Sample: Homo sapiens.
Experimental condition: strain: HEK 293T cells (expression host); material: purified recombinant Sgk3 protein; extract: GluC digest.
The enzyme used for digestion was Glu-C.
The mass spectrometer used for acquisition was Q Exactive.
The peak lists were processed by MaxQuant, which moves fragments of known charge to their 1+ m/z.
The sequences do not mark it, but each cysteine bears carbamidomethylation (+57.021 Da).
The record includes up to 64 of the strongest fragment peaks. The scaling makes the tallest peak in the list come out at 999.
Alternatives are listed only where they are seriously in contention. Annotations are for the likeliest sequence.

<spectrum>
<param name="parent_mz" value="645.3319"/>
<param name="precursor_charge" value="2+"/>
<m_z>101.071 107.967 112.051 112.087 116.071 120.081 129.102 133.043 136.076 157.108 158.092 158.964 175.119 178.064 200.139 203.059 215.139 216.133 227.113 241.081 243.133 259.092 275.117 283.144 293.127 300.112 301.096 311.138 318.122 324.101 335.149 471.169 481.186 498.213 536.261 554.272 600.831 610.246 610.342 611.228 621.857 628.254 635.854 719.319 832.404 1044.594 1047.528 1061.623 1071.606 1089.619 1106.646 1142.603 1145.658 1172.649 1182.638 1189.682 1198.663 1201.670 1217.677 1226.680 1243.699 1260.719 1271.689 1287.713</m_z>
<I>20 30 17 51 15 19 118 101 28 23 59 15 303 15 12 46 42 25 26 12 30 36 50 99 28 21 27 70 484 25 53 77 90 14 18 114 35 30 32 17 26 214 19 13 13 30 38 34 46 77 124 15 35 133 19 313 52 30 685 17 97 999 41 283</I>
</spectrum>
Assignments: 215.139 -> a2, 243.133 -> b2, 259.092 -> y2-H2O, 719.319 -> y6, 832.404 -> y7, 1047.528 -> y9, 1142.603 -> b10
Leading candidate: LESKLNEAKEE
Probability: 90%
Could also be: none close
Mods: none | Elemental formula: C54H92N14O22 | Theoretical neutral mass: 1288.6511 Da | Precursor error: -1.4 ppm | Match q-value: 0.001 | Residues the ladder does not order: L1-E2, S3-K4, N6-E10